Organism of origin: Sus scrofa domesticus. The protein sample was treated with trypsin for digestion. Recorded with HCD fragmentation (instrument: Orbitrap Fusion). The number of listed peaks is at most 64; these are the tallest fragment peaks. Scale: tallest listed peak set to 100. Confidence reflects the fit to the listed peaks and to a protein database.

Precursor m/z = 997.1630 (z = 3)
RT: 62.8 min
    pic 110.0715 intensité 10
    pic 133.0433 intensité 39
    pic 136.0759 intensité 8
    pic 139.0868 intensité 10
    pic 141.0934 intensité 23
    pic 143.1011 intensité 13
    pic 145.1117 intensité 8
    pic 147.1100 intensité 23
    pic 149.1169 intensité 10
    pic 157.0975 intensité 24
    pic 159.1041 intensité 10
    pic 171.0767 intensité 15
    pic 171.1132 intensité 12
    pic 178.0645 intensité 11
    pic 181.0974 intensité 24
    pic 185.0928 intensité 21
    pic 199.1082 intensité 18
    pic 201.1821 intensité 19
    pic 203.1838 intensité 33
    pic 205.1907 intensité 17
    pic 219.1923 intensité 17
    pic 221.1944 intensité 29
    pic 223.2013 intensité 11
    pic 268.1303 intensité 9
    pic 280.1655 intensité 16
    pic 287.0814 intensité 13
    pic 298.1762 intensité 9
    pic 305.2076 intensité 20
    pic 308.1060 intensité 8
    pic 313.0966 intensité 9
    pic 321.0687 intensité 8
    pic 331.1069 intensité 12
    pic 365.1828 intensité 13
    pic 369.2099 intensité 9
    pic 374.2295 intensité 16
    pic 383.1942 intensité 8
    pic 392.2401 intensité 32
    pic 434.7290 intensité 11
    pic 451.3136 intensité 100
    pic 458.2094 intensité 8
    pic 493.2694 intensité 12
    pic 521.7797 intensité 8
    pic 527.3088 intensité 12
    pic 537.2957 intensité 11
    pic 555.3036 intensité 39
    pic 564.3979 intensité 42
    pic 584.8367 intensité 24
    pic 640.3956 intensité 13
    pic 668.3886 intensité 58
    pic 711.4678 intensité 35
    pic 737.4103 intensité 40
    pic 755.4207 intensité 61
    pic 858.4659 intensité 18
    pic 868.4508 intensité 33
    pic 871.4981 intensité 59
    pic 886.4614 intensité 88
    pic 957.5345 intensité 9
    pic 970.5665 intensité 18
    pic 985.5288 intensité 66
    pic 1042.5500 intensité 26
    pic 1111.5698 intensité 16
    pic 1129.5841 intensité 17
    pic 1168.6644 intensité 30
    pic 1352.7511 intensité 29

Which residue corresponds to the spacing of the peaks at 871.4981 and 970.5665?
Spacing 99.0684 -> valine (V), residue mass 99.0684.

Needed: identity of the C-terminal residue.
Lysine [K].

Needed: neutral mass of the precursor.
The value is 2988.467 Da, the product of (m/z − 1.00728) and 3.

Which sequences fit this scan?
* (+304.21)-SYLSMVGSC(+57.02)C(+57.02)TSPSPTVC(+57.02)FLK(+304.21), probability 99%

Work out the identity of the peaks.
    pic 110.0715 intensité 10 [none]
    pic 133.0433 intensité 39 [immonium C(cam)]
    pic 136.0759 intensité 8 [immonium Y]
    pic 139.0868 intensité 10 [none]
    pic 141.0934 intensité 23 [none]
    pic 143.1011 intensité 13 [none]
    pic 145.1117 intensité 8 [none]
    pic 147.1100 intensité 23 [none]
    pic 149.1169 intensité 10 [none]
    pic 157.0975 intensité 24 [int(VG)]
    pic 159.1041 intensité 10 [none]
    pic 171.0767 intensité 15 [none]
    pic 171.1132 intensité 12 [int(PT-CO)]
    pic 178.0645 intensité 11 [none]
    pic 181.0974 intensité 24 [int(PT-H2O)]
    pic 185.0928 intensité 21 [int(SP)]
    pic 199.1082 intensité 18 [int(PT)]
    pic 201.1821 intensité 19 [none]
    pic 203.1838 intensité 33 [none]
    pic 205.1907 intensité 17 [none]
    pic 219.1923 intensité 17 [none]
    pic 221.1944 intensité 29 [none]
    pic 223.2013 intensité 11 [none]
    pic 268.1303 intensité 9 [none]
    pic 280.1655 intensité 16 [int(PTV-H2O)]
    pic 287.0814 intensité 13 [none]
    pic 298.1762 intensité 9 [int(PTV)]
    pic 305.2076 intensité 20 [none]
    pic 308.1060 intensité 8 [int(C(+57.02)F)]
    pic 313.0966 intensité 9 [none]
    pic 321.0687 intensité 8 [int(C(+57.02)C(+57.02))]
    pic 331.1069 intensité 12 [none]
    pic 365.1828 intensité 13 [none]
    pic 369.2099 intensité 9 [none]
    pic 374.2295 intensité 16 [none]
    pic 383.1942 intensité 8 [int(PSPT)]
    pic 392.2401 intensité 32 [b1]
    pic 434.7290 intensité 11 [none]
    pic 451.3136 intensité 100 [y1]
    pic 458.2094 intensité 8 [none]
    pic 493.2694 intensité 12 [none]
    pic 521.7797 intensité 8 [none]
    pic 527.3088 intensité 12 [a2]
    pic 537.2957 intensité 11 [b2-H2O]
    pic 555.3036 intensité 39 [b2]
    pic 564.3979 intensité 42 [y2]
    pic 584.8367 intensité 24 [y7 2+]
    pic 640.3956 intensité 13 [a3]
    pic 668.3886 intensité 58 [b3]
    pic 711.4678 intensité 35 [y3]
    pic 737.4103 intensité 40 [b4-H2O]
    pic 755.4207 intensité 61 [b4]
    pic 858.4659 intensité 18 [a5]
    pic 868.4508 intensité 33 [b5-H2O]
    pic 871.4981 intensité 59 [y4]
    pic 886.4614 intensité 88 [b5]
    pic 957.5345 intensité 9 [a6]
    pic 970.5665 intensité 18 [y5]
    pic 985.5288 intensité 66 [b6]
    pic 1042.5500 intensité 26 [b7]
    pic 1111.5698 intensité 16 [b8-H2O]
    pic 1129.5841 intensité 17 [b8]
    pic 1168.6644 intensité 30 [y7]
    pic 1352.7511 intensité 29 [y9]

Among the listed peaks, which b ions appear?
b1, b2, b3, b4, b5, b6, b7 and b8.

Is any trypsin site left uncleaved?
There are none.